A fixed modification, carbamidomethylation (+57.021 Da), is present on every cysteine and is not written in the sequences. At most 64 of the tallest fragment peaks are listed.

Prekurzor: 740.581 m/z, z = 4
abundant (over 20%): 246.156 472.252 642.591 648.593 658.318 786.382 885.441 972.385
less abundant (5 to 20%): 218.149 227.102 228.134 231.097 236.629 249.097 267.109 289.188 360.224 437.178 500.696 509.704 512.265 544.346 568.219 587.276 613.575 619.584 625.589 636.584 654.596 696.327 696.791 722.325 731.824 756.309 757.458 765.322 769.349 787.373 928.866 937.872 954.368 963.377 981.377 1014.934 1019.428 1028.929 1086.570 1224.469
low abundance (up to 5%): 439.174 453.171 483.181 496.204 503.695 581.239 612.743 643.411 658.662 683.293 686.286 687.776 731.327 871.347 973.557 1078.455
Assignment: EESHSSEHTEAPAHTEDSIVQADPEAR (probable)
Mods: none
Molecular formula: C120H183N37O51
Theoretical neutral mass: 2958.2864 Da
Explained intensity: 59%
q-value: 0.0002
Protein match: 32 kDa GBP (lec-2, Q20684)
Location: 168-194
Ion assignments:
227.102 → int(PE)
228.134 → int(VQ)
231.097 → a2
236.629 → y4++
246.156 → y2
453.171 → b8-H2O++
472.252 → y4
483.181 → b4
503.695 → b9-H2O++
568.219 → b10-H2O++
587.276 → y5
612.743 → b11++
625.589 → b17+++
654.596 → b18+++
658.318 → y6
687.776 → b13-H2O++
696.791 → b13++
756.309 → b14-H2O++
765.322 → b14++
769.349 → y7-NH3
786.382 → y7
871.347 → b16-H2O++
885.441 → y8
928.866 → b17-H2O++
937.872 → b17++
972.385 → b18-H2O++
981.377 → b18++
1028.929 → b19-H2O++
1078.455 → b20-H2O++
1224.469 → b11
Probable co-eluting peptide: EHQEHNNELNSQNVALAAAK (3+, m/z 739.70): y2 218.149, b2 267.109, y3 289.188, y4 360.224, y6 544.346, y7 643.411, y8 757.458

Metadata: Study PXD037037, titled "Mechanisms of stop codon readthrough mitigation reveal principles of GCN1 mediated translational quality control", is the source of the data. Species in the dataset: Caenorhabditis elegans and Homo sapiens. The study examines how metazoan cells clear proteins made by stop codon readthrough into the 3′UTR, involving the BAG6 chaperone complex and the ribosome collision sensor GCN1. Proteomics covers affinity pull-downs (GFP-Trap interactome and mRNA pull-down of a YFP reporter) from C. elegans and samples from human HEK293 cells. Protein digestion was performed with trypsin. Spectra were acquired by HCD fragmentation; the instrument was Q Exactive HF.